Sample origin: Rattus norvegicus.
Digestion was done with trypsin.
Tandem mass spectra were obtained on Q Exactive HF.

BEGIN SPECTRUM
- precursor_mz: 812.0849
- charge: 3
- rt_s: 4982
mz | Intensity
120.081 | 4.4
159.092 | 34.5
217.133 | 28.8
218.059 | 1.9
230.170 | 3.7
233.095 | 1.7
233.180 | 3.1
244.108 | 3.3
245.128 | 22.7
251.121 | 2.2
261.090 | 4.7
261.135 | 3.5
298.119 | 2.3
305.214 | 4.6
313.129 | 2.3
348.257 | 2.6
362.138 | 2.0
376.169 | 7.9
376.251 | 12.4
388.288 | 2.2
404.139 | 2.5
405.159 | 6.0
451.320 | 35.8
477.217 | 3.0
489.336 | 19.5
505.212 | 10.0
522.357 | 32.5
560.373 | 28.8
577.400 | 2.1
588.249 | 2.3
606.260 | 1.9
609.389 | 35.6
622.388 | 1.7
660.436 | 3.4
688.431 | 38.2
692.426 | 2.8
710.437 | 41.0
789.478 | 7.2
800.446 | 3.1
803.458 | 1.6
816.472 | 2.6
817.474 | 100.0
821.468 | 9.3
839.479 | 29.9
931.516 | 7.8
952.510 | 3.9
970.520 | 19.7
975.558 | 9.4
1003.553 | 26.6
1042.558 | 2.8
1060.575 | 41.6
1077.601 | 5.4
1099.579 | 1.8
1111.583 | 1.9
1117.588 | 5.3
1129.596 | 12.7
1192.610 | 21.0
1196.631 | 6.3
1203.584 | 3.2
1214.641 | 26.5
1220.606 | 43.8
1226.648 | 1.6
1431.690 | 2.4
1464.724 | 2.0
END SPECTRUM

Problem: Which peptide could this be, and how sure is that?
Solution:
  (+304.21)-ALAQEWGC(+57.02)PFMETSAK(+304.21) | 99%

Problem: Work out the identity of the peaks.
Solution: 120.081 -> F immonium, 159.092 -> W immonium, 217.133 -> int. PF-CO, 218.059 -> int. GC(+57.02), 233.095 -> int. ME-CO, 244.108 -> int. WG, 245.128 -> int. PF, 261.090 -> int. ME, 305.214 -> tag ion, 348.257 -> a1, 362.138 -> int. MET, 376.169 -> int. PFM, 376.251 -> b1, 404.139 -> int. WGC(+57.02), 405.159 -> int. C(+57.02)PF, 451.320 -> y1, 489.336 -> b2, 505.212 -> int. PFME, 522.357 -> y2, 560.373 -> b3, 606.260 -> int. PFMET, 609.389 -> y3, 660.436 -> a4, 688.431 -> b4, 692.426 -> y4-H2O, 710.437 -> y4, 789.478 -> a5, 800.446 -> b5-NH3, 817.474 -> b5, 821.468 -> y5-H2O, 839.479 -> y5, 952.510 -> y6-H2O, 970.520 -> y6, 975.558 -> a6, 1003.553 -> b6, 1042.558 -> b7-H2O, 1060.575 -> b7, 1099.579 -> y7-H2O, 1117.588 -> y7, 1192.610 -> a8, 1196.631 -> y8-H2O, 1203.584 -> b8-NH3, 1214.641 -> y8, 1220.606 -> b8, 1431.690 -> y10, 1464.724 -> b10